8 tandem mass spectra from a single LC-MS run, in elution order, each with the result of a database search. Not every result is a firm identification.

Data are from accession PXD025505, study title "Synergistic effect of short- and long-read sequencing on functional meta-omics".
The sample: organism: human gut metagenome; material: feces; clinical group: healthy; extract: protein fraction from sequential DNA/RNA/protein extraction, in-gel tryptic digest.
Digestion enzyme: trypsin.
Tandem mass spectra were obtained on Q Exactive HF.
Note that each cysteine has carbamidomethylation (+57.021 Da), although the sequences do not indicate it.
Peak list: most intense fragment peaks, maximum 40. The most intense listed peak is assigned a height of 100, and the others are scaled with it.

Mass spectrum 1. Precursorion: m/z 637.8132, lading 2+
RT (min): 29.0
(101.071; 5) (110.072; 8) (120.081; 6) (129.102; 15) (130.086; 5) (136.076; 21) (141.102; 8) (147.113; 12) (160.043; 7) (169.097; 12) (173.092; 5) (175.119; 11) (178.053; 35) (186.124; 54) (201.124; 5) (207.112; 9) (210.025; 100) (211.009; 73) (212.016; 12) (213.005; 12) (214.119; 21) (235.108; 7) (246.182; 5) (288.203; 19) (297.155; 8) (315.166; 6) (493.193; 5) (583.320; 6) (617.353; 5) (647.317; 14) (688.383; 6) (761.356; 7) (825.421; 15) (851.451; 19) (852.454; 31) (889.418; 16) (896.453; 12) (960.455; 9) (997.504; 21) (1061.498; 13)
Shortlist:
1. NVTAGANPM[Oxidation]DIR (almost certain, 99%)
Order not fixed by the main ion series: N1-V2, G5-A6, P8-D10
What each peak is: 175.12 = y1 | 288.20 = y2 | 647.32 = y5 | 761.36 = y6 | 889.42 = y8 | 960.46 = y9 | 1061.50 = y10 | 214.12 = b2 | 315.17 = b3 | 583.32 = y5-CH4SO | 825.42 = y8-CH4SO | 896.45 = y9-CH4SO | 997.50 = y10-CH4SO | 297.16 = b3-H2O | 186.12 = a2

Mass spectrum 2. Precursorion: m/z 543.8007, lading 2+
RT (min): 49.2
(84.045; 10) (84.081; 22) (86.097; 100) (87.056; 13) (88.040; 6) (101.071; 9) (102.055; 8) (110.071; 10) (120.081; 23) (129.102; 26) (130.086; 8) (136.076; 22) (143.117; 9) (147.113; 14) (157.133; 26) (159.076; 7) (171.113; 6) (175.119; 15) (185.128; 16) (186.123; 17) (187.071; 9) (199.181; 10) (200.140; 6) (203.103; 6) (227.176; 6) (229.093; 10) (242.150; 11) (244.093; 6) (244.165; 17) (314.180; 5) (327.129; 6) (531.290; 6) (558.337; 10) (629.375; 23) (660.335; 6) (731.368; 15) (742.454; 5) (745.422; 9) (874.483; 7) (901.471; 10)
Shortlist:
1. DAGTIAGLNVR (highly likely, 90%)
Order not fixed by the main ion series: D1-A2, G7-V10
What each peak is: 175.12 = y1 | 558.34 = y5 | 629.38 = y6 | 742.45 = y7 | 187.07 = b2 | 244.09 = b3 | 327.13 = b4-H2O | 88.04 = a1 | 159.08 = a2 | 242.15 = int(IAG) | 86.10 = imm L/I | 87.06 = imm N

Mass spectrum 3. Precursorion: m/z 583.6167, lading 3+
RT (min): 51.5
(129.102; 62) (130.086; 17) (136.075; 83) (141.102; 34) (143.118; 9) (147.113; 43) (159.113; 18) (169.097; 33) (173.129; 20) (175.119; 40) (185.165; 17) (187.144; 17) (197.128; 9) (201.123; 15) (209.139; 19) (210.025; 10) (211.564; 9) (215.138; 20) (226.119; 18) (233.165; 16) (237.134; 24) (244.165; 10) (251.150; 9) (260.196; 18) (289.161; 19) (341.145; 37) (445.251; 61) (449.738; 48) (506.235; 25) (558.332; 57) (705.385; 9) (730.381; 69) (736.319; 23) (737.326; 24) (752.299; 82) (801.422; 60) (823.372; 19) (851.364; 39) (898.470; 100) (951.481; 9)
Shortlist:
1. HVGPDMDVPAGDIGVGGR (almost certain, 99%)
Order not fixed by the main ion series: H1-V2, G3-D5, M6-D7, G11-D12, G14-V15
What each peak is: 175.12 = y1 | 289.16 = y3 | 445.25 = y5 | 558.33 = y6 | 730.38 = y8 | 801.42 = y9 | 898.47 = y10 | 449.74 = y10++ | 237.13 = b2 | 506.24 = b5 | 752.30 = b7 | 851.36 = b8 | 209.14 = a2 | 823.37 = a8 | 141.10 = int(PA-CO) | 169.10 = int(PA) | 197.13 = int(VP) | 226.12 = int(PAG) | 341.15 = int(PAGD)

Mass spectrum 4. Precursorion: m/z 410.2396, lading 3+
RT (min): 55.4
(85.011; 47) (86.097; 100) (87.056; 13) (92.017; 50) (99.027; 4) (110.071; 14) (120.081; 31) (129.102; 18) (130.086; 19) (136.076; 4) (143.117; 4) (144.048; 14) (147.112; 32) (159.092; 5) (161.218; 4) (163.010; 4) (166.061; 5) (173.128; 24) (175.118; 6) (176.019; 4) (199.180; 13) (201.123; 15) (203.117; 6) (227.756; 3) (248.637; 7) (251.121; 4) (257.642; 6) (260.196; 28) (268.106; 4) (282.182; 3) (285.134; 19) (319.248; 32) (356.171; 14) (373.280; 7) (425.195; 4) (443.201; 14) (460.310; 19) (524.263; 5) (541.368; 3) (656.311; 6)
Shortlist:
1. FHASVNLSILK (almost certain, 99%)
Order not fixed by the main ion series: F1-H2, V5-N6
What each peak is: 147.11 = y1 | 260.20 = y2 | 373.28 = y3 | 460.31 = y4 | 285.13 = b2 | 356.17 = b3 | 443.20 = b4 | 656.31 = b6 | 129.10 = y1-H2O | 130.09 = y1-NH3 | 425.20 = b4-H2O | 524.26 = b5-H2O | 173.13 = int(LS-CO) | 201.12 = int(LS) | 86.10 = imm L/I | 87.06 = imm N | 110.07 = imm H | 120.08 = imm F

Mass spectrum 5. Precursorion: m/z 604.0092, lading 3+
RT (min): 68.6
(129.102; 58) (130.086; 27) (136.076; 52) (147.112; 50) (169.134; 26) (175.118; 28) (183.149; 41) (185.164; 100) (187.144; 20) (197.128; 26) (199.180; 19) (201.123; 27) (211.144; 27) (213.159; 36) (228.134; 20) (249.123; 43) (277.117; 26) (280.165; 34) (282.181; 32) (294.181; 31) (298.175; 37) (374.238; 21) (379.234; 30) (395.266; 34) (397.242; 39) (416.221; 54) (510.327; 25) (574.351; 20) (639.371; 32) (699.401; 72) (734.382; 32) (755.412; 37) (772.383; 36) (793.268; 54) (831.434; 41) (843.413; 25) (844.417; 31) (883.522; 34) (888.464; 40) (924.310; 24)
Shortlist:
1. VIPVTVIEAGPCTVVQK (almost certain, 99%)
Order not fixed by the main ion series: V1-I2, P3-T5, V6-A9, T13-V14, V15-Q16
What each peak is: 147.11 = y1 | 374.24 = y3 | 574.35 = y5 | 734.38 = y6 | 831.43 = y7 | 416.22 = y7++ | 888.46 = y8 | 213.16 = b2 | 510.33 = b5 | 129.10 = y1-H2O | 130.09 = y1-NH3 | 185.16 = a2 | 280.17 = int(PVT-H2O) | 298.18 = int(PVT) | 397.24 = int(PVTV) | 639.37 = int(PVTVIE)

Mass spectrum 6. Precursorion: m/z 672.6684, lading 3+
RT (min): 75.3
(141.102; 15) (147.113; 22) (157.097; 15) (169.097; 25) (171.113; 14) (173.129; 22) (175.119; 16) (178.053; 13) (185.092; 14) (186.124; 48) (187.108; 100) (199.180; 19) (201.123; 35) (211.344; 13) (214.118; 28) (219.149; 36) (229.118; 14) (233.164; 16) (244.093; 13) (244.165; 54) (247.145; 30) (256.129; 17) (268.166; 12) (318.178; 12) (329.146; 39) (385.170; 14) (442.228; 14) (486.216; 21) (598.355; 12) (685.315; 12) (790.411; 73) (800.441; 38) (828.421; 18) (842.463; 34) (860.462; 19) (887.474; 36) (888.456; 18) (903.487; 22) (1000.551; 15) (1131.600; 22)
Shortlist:
1. VDEAQAAGADFVGGEELIPK (about even, 60%)
What each peak is: 147.11 = y1 | 244.17 = y2 | 842.46 = y8 | 685.32 = b7 | 828.42 = y17-NH3++ | 187.11 = a2 | 214.12 = int(VGG) | 244.09 = int(GAD) | 329.15 = int(EAQ)

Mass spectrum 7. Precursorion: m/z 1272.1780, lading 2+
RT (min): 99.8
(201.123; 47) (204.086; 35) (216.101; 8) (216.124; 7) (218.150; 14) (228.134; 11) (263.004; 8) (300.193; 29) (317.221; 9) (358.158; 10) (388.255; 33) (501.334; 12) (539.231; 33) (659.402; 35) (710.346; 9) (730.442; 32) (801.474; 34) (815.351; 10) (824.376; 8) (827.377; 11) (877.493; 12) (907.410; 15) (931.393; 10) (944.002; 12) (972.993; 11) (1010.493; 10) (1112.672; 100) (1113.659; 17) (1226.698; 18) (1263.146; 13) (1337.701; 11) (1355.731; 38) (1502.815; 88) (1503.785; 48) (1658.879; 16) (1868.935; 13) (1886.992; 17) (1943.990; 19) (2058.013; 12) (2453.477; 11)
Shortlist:
1. TVVWNGPMGVFENPTLAAGTLAVAK (highly likely, 90%)
Order not fixed by the main ion series: T1-V2, W4-N5, P7-M8, G9-V10, P14-L16, G19-T20, A24-K25
What each peak is: 218.15 = y2 | 317.22 = y3 | 388.26 = y4 | 501.33 = y5 | 659.40 = y7 | 730.44 = y8 | 801.47 = y9 | 1112.67 = y12 | 1226.70 = y13 | 1355.73 = y14 | 1502.82 = y15 | 1658.88 = y17 | 1886.99 = y19 | 944.00 = y19++ | 1943.99 = y20 | 201.12 = b2 | 300.19 = b3 | 1263.15 = precursor-H2O++

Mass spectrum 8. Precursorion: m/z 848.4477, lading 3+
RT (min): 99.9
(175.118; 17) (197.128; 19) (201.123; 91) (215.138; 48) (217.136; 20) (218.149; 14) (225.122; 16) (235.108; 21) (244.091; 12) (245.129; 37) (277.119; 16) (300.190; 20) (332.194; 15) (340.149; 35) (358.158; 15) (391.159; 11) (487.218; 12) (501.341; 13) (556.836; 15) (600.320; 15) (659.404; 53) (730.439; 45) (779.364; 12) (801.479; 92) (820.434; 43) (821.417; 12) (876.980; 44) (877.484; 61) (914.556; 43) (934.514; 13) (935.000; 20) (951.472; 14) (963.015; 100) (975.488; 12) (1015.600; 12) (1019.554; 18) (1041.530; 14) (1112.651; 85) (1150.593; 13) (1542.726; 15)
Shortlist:
1. TVVWNGPMGVFENPTLAAGTLAVAK (almost certain, 99%)
Order not fixed by the main ion series: T1-V2, W4-N5, G6-V10, F11-N13, G19-T20, L21-V23, A24-K25
What each peak is: 218.15 = y2 | 501.34 = y5 | 659.40 = y7 | 730.44 = y8 | 801.48 = y9 | 914.56 = y10 | 1015.60 = y11 | 1112.65 = y12 | 556.84 = y12++ | 201.12 = b2 | 300.19 = b3 | 600.32 = b5 | 1041.53 = b10 | 935.00 = y19-H2O++ | 197.13 = int(TL-H2O) | 215.14 = int(TL) | 244.09 = int(EN) | 277.12 = int(FE) | 391.16 = int(FEN)